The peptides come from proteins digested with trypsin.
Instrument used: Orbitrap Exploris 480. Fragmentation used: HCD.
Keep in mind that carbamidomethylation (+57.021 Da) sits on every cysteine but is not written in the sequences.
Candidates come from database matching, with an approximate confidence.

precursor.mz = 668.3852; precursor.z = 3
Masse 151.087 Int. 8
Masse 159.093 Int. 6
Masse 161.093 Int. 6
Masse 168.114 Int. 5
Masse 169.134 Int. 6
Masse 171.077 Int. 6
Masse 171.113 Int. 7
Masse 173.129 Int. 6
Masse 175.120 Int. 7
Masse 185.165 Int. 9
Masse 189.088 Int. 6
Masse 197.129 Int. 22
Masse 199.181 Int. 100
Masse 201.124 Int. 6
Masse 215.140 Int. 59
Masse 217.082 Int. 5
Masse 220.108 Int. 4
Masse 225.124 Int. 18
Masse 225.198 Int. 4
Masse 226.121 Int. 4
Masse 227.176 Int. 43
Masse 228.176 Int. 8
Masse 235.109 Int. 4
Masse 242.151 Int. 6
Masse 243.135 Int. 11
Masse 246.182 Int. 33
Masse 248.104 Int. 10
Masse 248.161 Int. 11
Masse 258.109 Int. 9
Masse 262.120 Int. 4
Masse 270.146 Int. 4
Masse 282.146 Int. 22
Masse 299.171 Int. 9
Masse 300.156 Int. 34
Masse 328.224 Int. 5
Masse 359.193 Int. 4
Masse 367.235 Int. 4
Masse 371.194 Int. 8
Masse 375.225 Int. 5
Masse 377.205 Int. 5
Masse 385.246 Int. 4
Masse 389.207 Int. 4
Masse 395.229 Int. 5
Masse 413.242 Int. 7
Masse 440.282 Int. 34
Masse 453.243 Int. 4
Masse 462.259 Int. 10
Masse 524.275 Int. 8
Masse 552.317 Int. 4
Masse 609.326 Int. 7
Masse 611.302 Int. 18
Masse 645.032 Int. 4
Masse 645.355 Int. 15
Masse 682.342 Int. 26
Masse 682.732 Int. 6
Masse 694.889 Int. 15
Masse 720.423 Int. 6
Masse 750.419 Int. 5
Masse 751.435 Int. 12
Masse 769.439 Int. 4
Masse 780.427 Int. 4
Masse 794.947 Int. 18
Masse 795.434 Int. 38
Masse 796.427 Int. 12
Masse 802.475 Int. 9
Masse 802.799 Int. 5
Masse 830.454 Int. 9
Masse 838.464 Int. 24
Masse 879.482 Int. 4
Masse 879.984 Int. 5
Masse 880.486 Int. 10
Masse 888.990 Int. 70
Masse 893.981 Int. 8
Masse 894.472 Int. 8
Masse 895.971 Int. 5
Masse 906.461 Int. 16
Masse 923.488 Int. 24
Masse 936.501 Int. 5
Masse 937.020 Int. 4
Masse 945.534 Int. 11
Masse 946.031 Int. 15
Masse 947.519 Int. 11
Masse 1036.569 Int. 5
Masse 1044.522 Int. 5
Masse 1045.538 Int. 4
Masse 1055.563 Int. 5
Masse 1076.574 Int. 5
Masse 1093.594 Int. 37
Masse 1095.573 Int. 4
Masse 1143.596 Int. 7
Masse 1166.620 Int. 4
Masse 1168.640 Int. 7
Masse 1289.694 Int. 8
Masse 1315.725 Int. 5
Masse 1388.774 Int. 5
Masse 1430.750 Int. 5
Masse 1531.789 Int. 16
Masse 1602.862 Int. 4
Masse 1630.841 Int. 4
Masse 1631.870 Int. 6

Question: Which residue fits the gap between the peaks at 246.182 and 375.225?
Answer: The difference is 129.043, which corresponds to glutamate (E), residue mass 129.043.

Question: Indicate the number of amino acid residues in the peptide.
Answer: 17 residues.

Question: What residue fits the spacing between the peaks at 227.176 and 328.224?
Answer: A residue mass of 101.048, that of threonine (T), matches the observed gap of 101.048.

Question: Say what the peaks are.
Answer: 159.093 is imm. W; 199.181 is a2; 227.176 is b2; 246.182 is y2; 328.224 is b3; 375.225 is y3; 389.207 is internal-LTSS; 462.259 is y4; 552.317 is y9++; 609.326 is y5; 645.355 is y10++; 694.889 is y11++; 751.435 is y12++; 794.947 is y13++; 838.464 is y14++; 879.482 is b15++; 879.984 is y15-H2O++; 880.486 is y15-H2O++ isotope; 888.990 is y15++; 937.020 is y16-NH3++; 945.534 is y16++; 946.031 is y16++ isotope; 947.519 is y8; 1289.694 is y10; 1388.774 is y11

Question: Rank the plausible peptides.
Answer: LLTSSLVWRPQIFSEVK
Estimated confidence: 99%
Runners-up: none